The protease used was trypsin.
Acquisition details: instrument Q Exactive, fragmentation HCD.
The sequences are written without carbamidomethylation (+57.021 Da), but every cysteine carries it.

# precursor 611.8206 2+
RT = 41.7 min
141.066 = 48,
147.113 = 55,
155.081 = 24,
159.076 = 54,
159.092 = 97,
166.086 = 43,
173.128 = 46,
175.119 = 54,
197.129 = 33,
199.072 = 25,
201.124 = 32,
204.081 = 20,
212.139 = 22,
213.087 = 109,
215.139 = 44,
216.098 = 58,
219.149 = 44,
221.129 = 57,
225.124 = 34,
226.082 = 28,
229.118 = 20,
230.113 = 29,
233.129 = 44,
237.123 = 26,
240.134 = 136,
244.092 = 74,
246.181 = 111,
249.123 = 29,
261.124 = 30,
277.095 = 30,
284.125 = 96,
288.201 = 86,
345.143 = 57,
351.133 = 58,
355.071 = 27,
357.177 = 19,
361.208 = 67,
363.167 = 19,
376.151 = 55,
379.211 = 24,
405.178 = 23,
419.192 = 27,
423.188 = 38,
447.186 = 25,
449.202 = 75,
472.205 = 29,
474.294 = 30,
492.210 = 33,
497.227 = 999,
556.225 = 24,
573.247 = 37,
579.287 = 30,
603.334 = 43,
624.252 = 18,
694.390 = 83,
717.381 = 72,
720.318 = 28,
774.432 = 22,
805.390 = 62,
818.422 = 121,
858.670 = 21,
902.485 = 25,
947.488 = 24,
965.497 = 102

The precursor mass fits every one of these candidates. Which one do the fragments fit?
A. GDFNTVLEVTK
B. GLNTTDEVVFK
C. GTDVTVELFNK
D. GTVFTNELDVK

Option D.

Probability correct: 0.99
What each peak is: 141.07 (b2-H2O+) | 147.11 (y1+) | 159.08 (b2+) | 240.13 (b3-H2O+) | 246.18 (y2+) | 345.14 (int(TNE)) | 357.18 (int(NEL)) | 361.21 (y3+) | 363.17 (int(FTN)) | 472.21 (int(NELD)) | 474.29 (y4+) | 492.21 (int(FTNE)) | 603.33 (y5+) | 717.38 (y6+) | 818.42 (y7+) | 947.49 (y8-H2O+) | 965.50 (y8+)